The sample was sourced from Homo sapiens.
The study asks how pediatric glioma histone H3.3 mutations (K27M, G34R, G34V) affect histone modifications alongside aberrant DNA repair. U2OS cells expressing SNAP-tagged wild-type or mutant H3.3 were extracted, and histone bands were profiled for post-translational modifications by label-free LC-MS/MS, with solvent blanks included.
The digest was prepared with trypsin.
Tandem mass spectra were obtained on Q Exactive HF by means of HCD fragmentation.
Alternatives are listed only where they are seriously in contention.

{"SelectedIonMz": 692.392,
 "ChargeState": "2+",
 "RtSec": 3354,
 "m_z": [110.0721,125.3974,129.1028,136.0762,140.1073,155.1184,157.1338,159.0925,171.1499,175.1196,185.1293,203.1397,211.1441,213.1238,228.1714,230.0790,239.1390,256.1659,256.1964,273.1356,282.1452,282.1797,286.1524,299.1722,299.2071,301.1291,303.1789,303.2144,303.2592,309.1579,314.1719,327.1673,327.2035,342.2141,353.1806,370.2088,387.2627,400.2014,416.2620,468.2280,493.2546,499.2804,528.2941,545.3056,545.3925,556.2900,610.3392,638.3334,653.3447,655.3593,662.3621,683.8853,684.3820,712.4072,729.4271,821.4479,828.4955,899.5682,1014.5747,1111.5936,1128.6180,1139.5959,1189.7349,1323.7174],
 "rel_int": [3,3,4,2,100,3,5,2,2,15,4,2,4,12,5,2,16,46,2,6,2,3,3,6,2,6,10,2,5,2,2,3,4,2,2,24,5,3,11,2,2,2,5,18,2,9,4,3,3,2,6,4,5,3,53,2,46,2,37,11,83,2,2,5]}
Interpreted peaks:
y1: 175.12
y2: 303.18
y3: 416.26
y4: 545.31
y5: 729.43
y6: 828.50
y7: 1014.57
y8: 1128.62
b2: 256.17
b3: 370.21
b4: 556.29
b5: 655.36
y2-NH3: 286.15
y5-NH3: 712.41
y7-NH3(2+): 499.28
y8-NH3: 1111.59
b2-NH3: 239.14
b3-NH3: 353.18
b5-NH3: 638.33
a2: 228.17
a3: 342.21
a4: 528.29
precursor-NH3(2+): 683.89
internal NW-CO: 273.14
internal K(+56.03)N: 299.17
internal NW: 301.13
internal K(+56.03)E: 314.17
internal NWV: 400.20
immonium W: 159.09
precursor-NH3(2+) isotope: 684.38
Top candidate: AK(+56.03)NWVK(+56.03)ELQR
Estimated confidence: 90%
Mods: propionylation on K2 and propionylation on K6; Formula: C63H102N18O17; Explained intensity: 68%; Cleavages seen: 8 of 9; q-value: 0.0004; Stretches of unproven order: A1-K2